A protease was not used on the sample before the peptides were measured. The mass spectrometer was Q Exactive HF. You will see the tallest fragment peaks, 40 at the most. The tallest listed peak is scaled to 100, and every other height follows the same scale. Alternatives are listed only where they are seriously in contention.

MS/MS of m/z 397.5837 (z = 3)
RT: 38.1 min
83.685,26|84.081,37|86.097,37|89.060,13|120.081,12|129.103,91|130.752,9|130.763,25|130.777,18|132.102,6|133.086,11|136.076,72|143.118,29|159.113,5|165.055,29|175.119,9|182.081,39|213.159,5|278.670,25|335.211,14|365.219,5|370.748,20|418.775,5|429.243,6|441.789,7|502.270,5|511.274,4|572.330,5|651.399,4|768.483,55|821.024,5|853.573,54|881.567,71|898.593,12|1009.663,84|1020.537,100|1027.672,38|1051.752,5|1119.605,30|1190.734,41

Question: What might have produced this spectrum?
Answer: RRKDLVLKY [confident, 99%]

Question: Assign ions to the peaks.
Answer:
mz,ion
84.081,Imm-K-NH3
86.097,Imm-L/I
136.076,Imm-Y
182.081,y1
278.670,b4^2+
335.211,b5^2+
651.399,b5-H2O
768.483,b6
853.573,a7
881.567,b7
1009.663,b8
1190.734,precursor